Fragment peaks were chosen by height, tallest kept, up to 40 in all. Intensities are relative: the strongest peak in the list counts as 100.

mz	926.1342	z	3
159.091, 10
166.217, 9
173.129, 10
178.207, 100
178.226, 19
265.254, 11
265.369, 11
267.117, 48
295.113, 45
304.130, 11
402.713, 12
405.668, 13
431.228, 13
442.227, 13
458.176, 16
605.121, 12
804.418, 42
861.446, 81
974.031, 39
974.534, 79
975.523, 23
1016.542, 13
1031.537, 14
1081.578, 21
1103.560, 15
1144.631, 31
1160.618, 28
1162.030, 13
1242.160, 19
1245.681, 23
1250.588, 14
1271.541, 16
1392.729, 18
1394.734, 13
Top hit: MYYSAVDPTKDIFTGLIGPMKIC[Carbamidomethyl]R
Certainty: 0.90
Modifications: carbamidomethylation on C23; Elemental formula: C125H198N30O35S3; Monoisotopic mass: 2775.3798 Da; Bonds covered: 11 of 23; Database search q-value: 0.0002
Identified fragments: 861.45 = y(7); 974.53 = y(8); 267.12 = a(2); 295.11 = b(2); 804.42 = y(6); 974.03 = y(17)^2; 1144.63 = y(10); 1245.68 = y(11); 1392.73 = y(12); 458.18 = b(3); 1271.54 = b(11); 1031.54 = y(18)^2; 442.23 = int DPTK; 431.23 = y(7)^2; 402.71 = y(6)^2

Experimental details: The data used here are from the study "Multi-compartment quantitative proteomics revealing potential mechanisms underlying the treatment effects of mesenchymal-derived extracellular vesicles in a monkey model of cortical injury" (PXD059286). Source organism: Macaca mulatta. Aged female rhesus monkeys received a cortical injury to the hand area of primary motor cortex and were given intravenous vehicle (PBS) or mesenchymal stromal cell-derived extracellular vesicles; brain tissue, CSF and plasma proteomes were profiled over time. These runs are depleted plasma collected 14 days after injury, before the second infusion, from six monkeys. Experimental condition: material: depleted plasma; health: cortical injury of primary motor cortex; time: 14 days after injury (before second infusion). Proteins were cut into peptides with trypsin. Fragmentation by HCD; spectra measured on Orbitrap Fusion Lumos.